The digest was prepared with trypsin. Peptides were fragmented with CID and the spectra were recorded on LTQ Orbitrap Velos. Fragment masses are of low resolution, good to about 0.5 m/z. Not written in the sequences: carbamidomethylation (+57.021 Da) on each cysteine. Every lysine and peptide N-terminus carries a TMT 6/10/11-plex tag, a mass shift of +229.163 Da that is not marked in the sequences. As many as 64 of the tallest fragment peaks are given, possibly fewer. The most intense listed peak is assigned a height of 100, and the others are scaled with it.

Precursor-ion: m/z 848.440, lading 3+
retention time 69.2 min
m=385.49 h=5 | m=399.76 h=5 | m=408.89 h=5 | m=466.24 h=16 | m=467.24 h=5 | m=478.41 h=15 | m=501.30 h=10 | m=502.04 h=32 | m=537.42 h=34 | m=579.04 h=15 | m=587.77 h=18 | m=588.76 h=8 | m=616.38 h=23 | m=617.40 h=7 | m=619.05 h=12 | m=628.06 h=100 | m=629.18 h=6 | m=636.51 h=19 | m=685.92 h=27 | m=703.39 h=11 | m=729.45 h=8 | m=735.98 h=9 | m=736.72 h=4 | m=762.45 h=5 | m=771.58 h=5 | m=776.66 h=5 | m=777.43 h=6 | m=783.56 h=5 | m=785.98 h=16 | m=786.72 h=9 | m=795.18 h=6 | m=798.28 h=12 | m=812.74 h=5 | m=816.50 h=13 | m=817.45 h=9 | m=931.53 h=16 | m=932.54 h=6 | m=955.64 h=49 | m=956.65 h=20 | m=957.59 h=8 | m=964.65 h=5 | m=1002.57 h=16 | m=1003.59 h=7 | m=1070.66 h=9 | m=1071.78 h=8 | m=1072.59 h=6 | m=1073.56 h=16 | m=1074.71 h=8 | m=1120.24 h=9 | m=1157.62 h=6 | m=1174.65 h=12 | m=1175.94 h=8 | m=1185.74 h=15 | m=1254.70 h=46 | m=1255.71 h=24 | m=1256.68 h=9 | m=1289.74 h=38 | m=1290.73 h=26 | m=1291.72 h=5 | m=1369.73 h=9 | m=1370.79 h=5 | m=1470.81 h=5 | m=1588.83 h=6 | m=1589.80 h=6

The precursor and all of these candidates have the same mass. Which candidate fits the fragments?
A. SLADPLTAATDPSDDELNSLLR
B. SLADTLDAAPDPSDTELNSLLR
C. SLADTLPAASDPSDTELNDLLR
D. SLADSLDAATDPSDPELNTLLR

Choice D, SLADSLDAATDPSDPELNTLLR.

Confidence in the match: very strong, 99%
Peaks accounted for: y(6) at 729.45, y(8) +PE at 955.64, y(8)++ at 478.41, y(9) +D at 1070.66, y(10) +S at 1157.62, y(11) +P at 1254.70, y(11)++ at 628.06, y(12) +D at 1369.73, y(13) +T at 1470.81, y(13)++ at 735.98, y(14)++ +A at 771.58, b(3) +SLA at 501.30, b(5) +DS at 703.39, b(6) +L at 816.50, b(7) +D at 931.53, b(7)++ at 466.24, b(8) +A at 1002.57, b(8)++ at 502.04, b(9) +A at 1073.56, b(9)++ at 537.42, b(10) +T at 1174.65, b(11) +D at 1289.74, b(14) +PSD at 1588.83, b(14)++ at 795.18, y(11)-H2O++ at 619.05, y(14)-H2O++ at 762.45, b(11)-H2O++ at 636.51, b(14)-H2O++ at 785.98, y(5) or b(4) at 616.38, b(6) M+1 at 817.45, b(7) M+1 at 932.54, y(8) M+1 at 956.65, b(8) M+1 at 1003.59, y(9) M+1 at 1071.78, b(9) M+1 at 1074.71, y(11) M+1 at 1255.71, b(11) M+1 at 1290.73, y(12) M+1 at 1370.79, b(14) M+1 at 1589.80